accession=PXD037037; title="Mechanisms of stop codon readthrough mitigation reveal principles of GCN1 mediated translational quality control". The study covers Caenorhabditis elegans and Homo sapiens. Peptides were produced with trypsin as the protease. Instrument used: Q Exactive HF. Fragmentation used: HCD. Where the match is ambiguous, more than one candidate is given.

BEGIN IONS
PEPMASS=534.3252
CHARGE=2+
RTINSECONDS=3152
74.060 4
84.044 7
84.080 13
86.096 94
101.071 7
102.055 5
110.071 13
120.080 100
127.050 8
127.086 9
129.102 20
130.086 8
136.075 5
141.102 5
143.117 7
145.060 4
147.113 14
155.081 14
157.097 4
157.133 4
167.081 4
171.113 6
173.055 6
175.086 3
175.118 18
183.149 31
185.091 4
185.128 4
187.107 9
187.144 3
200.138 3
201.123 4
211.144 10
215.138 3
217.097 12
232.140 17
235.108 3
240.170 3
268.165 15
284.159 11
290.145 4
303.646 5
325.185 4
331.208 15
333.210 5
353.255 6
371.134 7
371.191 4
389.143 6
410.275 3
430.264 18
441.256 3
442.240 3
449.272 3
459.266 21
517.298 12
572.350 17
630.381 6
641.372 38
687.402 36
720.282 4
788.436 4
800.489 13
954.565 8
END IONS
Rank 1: IGPLGLSPK(+58.01)K - likely
Interpreted peaks:
Imm-K-NH3	84.080
Imm-L/I	86.096
y1-H2O+	129.102
y1-NH3+	130.086
a2+	143.117
y1+	147.113
b2+	171.113
a3+	240.170
b3+	268.165
internal GPLG	325.185
y2+	333.210
internal SPK(+58.01)	371.191
y3+	430.264
y8++	449.272
y4+	517.298
y5+	630.381
y6+	687.402
y7+	800.489
y9+	954.565